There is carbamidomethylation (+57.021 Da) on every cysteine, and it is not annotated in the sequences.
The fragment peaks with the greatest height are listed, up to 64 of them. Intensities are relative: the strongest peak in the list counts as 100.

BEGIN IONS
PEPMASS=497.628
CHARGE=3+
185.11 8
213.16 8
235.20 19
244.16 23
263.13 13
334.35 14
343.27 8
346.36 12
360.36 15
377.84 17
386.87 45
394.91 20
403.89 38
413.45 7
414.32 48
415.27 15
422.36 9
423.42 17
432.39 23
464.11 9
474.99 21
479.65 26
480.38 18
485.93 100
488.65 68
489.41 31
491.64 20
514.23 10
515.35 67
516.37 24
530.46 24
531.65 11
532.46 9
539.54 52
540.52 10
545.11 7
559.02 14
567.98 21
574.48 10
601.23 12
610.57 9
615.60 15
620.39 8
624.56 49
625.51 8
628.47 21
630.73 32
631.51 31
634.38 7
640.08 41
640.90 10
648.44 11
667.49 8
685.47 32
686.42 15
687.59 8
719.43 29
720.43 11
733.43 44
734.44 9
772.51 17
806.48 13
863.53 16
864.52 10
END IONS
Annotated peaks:
y2	244.16
y4	414.32
y5	515.35
y6	628.47
y7	685.47
y7²⁺	343.27
y8	772.51
y8²⁺	386.87
y9²⁺	422.36
y14²⁺	640.08
b2	213.16
b7	648.44
b8	719.43
b8²⁺	360.36
b9	806.48
b9²⁺	403.89
b10	863.53
b10²⁺	432.39
b11²⁺	488.65
b12²⁺	539.54
b13²⁺	567.98
b14²⁺	624.56
y7-H2O	667.49
y9-H2O²⁺	413.45
b9-H2O²⁺	394.91
b10-H2O²⁺	423.42
b12-H2O²⁺	530.46
b13-H2O²⁺	559.02
a2	185.11
a7	620.39
y4 13C	415.27
y5 13C	516.37
y7 13C	686.42
b8 13C	720.43
b10 13C	864.52
Peptide matches:
  VILHGGAASGLTGLPK	very high
Mods: none; Molecular formula: C67H115N19O19; Calculated monoisotopic mass: 1489.8617 Da; Explained intensity: 61%; Bond coverage: 9 of 15; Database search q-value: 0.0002; Protein: FAS1 domain-containing protein (CHLRE_16g693950v5, A0A2K3CSC7); Position in protein: 672-687; Observed mass: 1489.862 Da

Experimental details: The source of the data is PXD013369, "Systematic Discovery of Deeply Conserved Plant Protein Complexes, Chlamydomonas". The analysed material came from Chlamydomonas reinhardtii. Conditions of this sample: run type: fraction series; strain: UTEX 2337 (cell wall-less); material: whole cells; extract: nuclear extract (CelLytic PN kit); method: size exclusion fractionation (BioSep-SEC-s4000), Orbitrap Fusion; fraction: 27. The peptides result from digestion with trypsin. Fragment tolerance: 0.5 m/z.